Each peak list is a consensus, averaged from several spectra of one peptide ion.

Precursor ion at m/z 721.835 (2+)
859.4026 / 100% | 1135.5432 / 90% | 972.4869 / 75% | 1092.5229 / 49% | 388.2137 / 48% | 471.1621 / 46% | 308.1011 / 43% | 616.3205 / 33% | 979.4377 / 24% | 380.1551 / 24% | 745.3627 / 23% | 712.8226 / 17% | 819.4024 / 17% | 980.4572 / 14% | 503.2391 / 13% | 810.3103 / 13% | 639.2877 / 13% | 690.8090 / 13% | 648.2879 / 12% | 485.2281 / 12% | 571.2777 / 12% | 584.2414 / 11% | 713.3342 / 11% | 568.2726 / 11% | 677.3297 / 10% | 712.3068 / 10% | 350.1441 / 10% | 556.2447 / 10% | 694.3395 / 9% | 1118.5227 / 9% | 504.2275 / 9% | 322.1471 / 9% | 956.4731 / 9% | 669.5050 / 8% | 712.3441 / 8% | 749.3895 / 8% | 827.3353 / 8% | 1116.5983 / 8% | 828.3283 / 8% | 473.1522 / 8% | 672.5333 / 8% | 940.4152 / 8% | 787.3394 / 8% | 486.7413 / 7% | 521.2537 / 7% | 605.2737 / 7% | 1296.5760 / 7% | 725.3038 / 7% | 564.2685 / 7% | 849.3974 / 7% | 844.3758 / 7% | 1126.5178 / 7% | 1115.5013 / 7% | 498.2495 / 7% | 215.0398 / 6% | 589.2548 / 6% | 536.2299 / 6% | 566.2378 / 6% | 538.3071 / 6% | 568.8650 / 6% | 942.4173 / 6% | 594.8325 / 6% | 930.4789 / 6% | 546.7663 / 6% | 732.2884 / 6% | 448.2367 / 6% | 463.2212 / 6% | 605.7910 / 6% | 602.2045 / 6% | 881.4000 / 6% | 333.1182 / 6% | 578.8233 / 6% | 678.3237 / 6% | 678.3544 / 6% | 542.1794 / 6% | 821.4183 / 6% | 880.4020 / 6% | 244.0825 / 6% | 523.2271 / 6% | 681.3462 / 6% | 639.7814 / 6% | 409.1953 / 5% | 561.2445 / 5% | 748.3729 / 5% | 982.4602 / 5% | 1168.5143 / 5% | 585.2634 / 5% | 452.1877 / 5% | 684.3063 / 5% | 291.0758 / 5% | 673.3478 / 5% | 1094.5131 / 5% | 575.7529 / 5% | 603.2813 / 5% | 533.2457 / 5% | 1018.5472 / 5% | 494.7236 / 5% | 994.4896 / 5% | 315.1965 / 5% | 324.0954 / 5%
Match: FC[+57.0215]YINEIDGPSK
How sure: 0.99
PTMs: carbamidomethylation on C2
Annotated peaks:
388.2137 y4
503.2391 y5 +D
616.3205 y6 +I
745.3627 y7 +E
859.4026 y8 +N
972.4869 y9 +I
486.7413 y9++
1135.5432 y10 +Y
568.2726 y10++
648.2879 y11++ +C[+57.0215]
308.1011 b2 +FC[+57.0215]
471.1621 b3 +Y
584.2414 b4 +I
827.3353 b6 +NE
940.4152 b7 +I
485.2281 y5-H2O
1118.5227 y10-NH3
639.2877 y11-H2O++
639.7814 y11-NH3++
566.2378 b4-H2O
810.3103 b6-NH3
556.2447 a4
712.8226 precursor-H2O++
324.0954 C[+57.0215]Y internal
713.3342 precursor-H2O++ iso1
828.3283 b6 iso1

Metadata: The sample originates from Zea mays. Precursor fragmentation: CID.